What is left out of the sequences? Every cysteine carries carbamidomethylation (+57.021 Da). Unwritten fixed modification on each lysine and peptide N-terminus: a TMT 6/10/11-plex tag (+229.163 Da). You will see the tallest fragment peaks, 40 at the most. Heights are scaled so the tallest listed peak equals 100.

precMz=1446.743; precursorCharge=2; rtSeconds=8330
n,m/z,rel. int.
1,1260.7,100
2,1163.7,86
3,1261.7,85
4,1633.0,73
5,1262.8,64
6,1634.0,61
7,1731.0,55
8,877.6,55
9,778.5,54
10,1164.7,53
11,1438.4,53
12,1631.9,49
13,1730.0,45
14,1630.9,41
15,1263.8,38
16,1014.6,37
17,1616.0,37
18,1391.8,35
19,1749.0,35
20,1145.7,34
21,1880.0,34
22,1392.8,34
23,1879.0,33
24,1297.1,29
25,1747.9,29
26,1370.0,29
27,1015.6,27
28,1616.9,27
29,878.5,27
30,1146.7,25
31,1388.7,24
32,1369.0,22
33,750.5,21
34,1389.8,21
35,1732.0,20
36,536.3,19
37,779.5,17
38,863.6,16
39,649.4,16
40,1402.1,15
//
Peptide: AYWQVHMDQLEVGNELTLCK
Certainty: 0.99
Also possible: n/a
Mods: only the fixed ones | Elemental formula: C123[13C]8H204N30[15N]2O37S2 | Monoisotopic mass: 2891.4716 Da | Bonds covered: 14 of 19 | Neutral mass: 2891.471 Da
Fragment ions:
y2	536.3
y3	649.4
y4	750.5
b4	778.5
b4 isotope	779.5
y5	863.6
b5	877.6
b5 isotope	878.5
b6	1014.6
b6 isotope	1015.6
b7	1145.7
y8	1163.7
y8 isotope	1164.7
b8	1260.7
b8 isotope	1261.7
y19 2+	1297.1
b9	1388.7
b9 isotope	1389.8
y10	1391.8
y10 isotope	1392.8
y12-NH3	1616.0
y12-NH3 isotope	1616.9
b11	1630.9
b11 isotope	1631.9
y12	1633.0
y12 isotope	1634.0
b12	1730.0
y13	1747.9
y13 isotope	1749.0
y14	1879.0
y14 isotope	1880.0

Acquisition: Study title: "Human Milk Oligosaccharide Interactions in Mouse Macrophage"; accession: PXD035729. The sample derives from Mus musculus. Sample conditions: strain: RAW 264.7; material: macrophage cells; extract: streptavidin enrichment of probe-crosslinked proteins. Proteolysis was carried out with trypsin. Fragmentation type: CID. Fragment masses are of low resolution, good to about 0.5 m/z.